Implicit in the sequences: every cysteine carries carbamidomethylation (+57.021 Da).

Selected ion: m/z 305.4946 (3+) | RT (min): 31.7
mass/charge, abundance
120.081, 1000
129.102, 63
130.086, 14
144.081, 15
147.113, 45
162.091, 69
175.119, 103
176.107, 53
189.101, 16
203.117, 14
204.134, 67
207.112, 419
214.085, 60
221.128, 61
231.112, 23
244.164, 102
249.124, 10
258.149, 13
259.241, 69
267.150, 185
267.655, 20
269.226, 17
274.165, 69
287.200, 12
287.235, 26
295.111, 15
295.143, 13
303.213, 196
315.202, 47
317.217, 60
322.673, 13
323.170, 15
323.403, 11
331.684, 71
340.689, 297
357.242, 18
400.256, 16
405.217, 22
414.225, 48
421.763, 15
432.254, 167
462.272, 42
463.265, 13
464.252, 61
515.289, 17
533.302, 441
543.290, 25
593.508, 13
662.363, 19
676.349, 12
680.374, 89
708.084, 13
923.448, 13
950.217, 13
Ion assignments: 175.119 y_1; 303.213 y_2; 432.254 y_3; 533.302 y_4; 680.374 y_5; 340.689 y_5++; 414.225 y_6++; 515.289 y_4-H2O; 258.149 y_4-H2O++; 662.363 y_5-H2O; 331.684 y_5-H2O++; 405.217 y_6-H2O++; 207.112 a_2; 221.128 internal FT-CO; 231.112 internal FT-H2O; 249.124 internal FT; 267.150 internal FF-CO; 295.143 internal FF; 120.081 immonium F
Match: SFFTEKR
ID confidence: 0.99
PTMs: none
Molecular formula: C42H63N11O12
Protein: Transmembrane emp24 domain-containing protein 3 (TMED3, Q9Y3Q3)
Species: Homo sapiens
Neutral mass: 913.462 Da

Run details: The material is from Homo sapiens. Proteolysis was carried out with trypsin. Fragmentation was done with HCD.